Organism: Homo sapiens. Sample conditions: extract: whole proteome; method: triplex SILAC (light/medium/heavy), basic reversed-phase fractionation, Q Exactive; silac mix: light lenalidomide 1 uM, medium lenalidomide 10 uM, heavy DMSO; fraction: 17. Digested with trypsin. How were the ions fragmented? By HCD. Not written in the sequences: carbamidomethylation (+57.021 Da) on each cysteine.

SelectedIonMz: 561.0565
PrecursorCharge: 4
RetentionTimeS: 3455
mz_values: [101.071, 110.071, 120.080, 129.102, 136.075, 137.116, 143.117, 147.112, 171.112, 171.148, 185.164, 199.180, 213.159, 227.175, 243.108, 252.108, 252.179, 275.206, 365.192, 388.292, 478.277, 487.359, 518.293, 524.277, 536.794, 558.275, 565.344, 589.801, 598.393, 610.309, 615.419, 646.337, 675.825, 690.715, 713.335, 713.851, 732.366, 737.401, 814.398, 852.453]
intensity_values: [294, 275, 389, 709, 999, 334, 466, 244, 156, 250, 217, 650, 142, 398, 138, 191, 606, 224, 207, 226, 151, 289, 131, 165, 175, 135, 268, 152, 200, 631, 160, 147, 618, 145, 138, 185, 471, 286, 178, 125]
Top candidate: GDIRPAIETHEMLYQVIKK (secure)
Monoisotopic mass: 2240.1987 Da | Precursor mass error: -0.8 ppm | Protein: ER degradation-enhancing alpha-mannosidase-like protein 3 (EDEM3, Q9BZQ6) | Species: Homo sapiens | Observed mass: 2240.197 Da
Peak annotations: 101.071 [imm. Q], 110.071 [imm. H], 129.102 [y1-H2O], 136.075 [imm. Y], 147.112 [y1], 275.206 [y2], 388.292 [y3], 487.359 [y4], 598.393 [y5-NH3], 610.309 [b11^2+], 615.419 [y5], 675.825 [b12^2+], 732.366 [b13^2+], 852.453 [b8]